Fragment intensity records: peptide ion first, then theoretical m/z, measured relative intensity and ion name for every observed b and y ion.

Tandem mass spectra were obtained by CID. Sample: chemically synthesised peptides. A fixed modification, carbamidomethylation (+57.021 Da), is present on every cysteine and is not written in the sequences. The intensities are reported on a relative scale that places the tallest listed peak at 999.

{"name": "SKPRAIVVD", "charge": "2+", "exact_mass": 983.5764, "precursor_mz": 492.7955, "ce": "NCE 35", "peakList": [[216.134, 100, "b2"], [233.113, 100, "y2"], [327.208, 20, "b6++"], [332.182, 20, "y3"], [376.742, 190, "b7++"], [426.277, 999, "b8++"], [449.279, 10, "y8++"], [469.288, 10, "b4"], [653.409, 110, "b6"], [752.478, 300, "b7"], [769.457, 579, "y7"], [851.546, 40, "b8"]]}

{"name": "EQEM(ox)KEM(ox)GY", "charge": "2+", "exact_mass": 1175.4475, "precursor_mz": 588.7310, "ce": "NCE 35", "peakList": [[182.081, 294, "y1"], [239.103, 940, "y2"], [258.108, 176, "b2"], [386.138, 646, "y3"], [387.151, 176, "b3"], [460.180, 999, "y7++"], [469.683, 59, "b7++"], [498.194, 940, "b8++"], [515.181, 118, "y4"], [534.186, 176, "b4"], [643.276, 823, "y5"], [790.311, 529, "y6"], [791.324, 235, "b6"], [919.354, 235, "y7"], [938.359, 118, "b7"]]}

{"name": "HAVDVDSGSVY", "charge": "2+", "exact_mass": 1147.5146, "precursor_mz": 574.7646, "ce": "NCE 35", "peakList": [[182.081, 250, "y1"], [281.150, 166, "y2"], [434.693, 83, "b9++"], [484.228, 999, "b10++"], [512.235, 83, "y5"], [522.267, 125, "b5"], [627.262, 83, "y6"], [637.294, 83, "b6"], [868.380, 333, "b9"], [967.448, 833, "b10"]]}

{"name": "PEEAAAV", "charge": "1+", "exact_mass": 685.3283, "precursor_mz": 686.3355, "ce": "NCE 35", "peakList": [[227.103, 170, "b2"], [356.145, 340, "b3"], [427.182, 230, "b4"], [460.240, 30, "y5"], [498.219, 519, "b5"], [569.257, 999, "b6"], [589.283, 20, "y6"]]}

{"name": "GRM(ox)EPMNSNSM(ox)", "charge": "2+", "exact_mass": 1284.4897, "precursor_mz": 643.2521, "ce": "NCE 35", "peakList": [[214.130, 42, "b2"], [253.085, 319, "y2"], [361.165, 21, "b3"], [367.128, 149, "y3"], [454.160, 298, "y4"], [490.208, 999, "b4"], [560.729, 383, "b10++"], [568.203, 298, "y5"], [587.261, 85, "b5"], [699.244, 42, "y6"], [718.301, 489, "b6"], [796.296, 786, "y7"], [832.344, 617, "b7"], [919.376, 276, "b8"], [925.339, 42, "y8"], [1033.419, 404, "b9"], [1072.374, 64, "y9"], [1120.451, 361, "b10"]]}

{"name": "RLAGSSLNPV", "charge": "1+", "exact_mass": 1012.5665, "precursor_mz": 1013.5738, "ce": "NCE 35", "peakList": [[329.182, 21, "y3"], [341.230, 21, "b3"], [398.251, 43, "b4"], [442.266, 11, "y4"], [485.283, 64, "b5"], [572.315, 150, "b6"], [685.399, 290, "b7"], [744.389, 21, "y8"], [799.442, 999, "b8"], [857.473, 32, "y9"], [896.495, 301, "b9"]]}

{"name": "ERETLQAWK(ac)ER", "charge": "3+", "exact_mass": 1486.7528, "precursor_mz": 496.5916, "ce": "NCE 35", "peakList": [[175.119, 70, "y1"], [237.637, 40, "y3++"], [286.151, 30, "b2"], [304.162, 430, "y2"], [315.166, 80, "b5++"], [330.677, 509, "y4++"], [366.195, 519, "y5++"], [379.196, 749, "b6++"], [415.194, 759, "b3"], [430.225, 549, "y6++"], [474.267, 729, "y3"], [486.767, 100, "y7++"], [507.754, 270, "b8++"], [516.241, 60, "b4"], [592.807, 480, "b9++"], [601.812, 10, "y9++"], [629.325, 380, "b5"], [657.328, 140, "b10++"], [660.346, 859, "y4"], [679.862, 30, "y10++"], [731.383, 999, "y5"], [757.384, 240, "b6"], [828.421, 250, "b7"], [859.442, 80, "y6"], [1014.500, 10, "b8"]]}

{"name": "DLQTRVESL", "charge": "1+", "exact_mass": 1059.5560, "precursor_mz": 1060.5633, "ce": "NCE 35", "peakList": [[603.346, 10, "y5"], [614.326, 60, "b5"], [704.394, 20, "y6"], [713.394, 30, "b6"], [832.452, 80, "y7"], [842.437, 250, "b7"], [929.469, 60, "b8"], [945.536, 999, "y8"]]}

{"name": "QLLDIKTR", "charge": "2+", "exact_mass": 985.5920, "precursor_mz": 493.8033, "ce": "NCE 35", "peakList": [[175.119, 200, "y1"], [242.150, 320, "b2"], [276.167, 20, "y2"], [355.234, 20, "b3"], [356.224, 70, "b6++"], [373.232, 749, "y6++"], [404.262, 20, "y3"], [406.747, 20, "b7++"], [429.774, 999, "y7++"], [470.261, 120, "b4"], [517.346, 10, "y4"], [583.345, 20, "b5"], [632.373, 30, "y5"], [745.457, 220, "y6"], [812.488, 40, "b7"], [858.541, 20, "y7"]]}

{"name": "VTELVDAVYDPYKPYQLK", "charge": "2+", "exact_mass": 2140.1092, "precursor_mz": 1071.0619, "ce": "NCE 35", "peakList": [[443.250, 50, "b4"], [542.318, 40, "b5"], [551.319, 10, "y4"], [648.372, 340, "y5"], [657.345, 40, "b6"], [728.383, 170, "b7"], [742.893, 100, "y12++"], [776.466, 90, "y6"], [800.406, 60, "y13++"], [827.451, 140, "b8"], [849.940, 50, "y14++"], [906.483, 80, "y15++"], [939.530, 20, "y7"], [941.467, 10, "b16++"], [971.004, 20, "y16++"], [990.514, 60, "b9"], [998.009, 30, "b17++"], [1021.528, 30, "y17++"], [1036.583, 999, "y8"], [1105.541, 60, "b10"], [1151.609, 220, "y9"], [1314.673, 440, "y10"], [1365.657, 20, "b12"], [1413.741, 150, "y11"], [1484.778, 150, "y12"], [1493.752, 20, "b13"], [1599.805, 140, "y13"], [1698.874, 40, "y14"], [1753.868, 10, "b15"], [1881.927, 20, "b16"], [1995.011, 10, "b17"]]}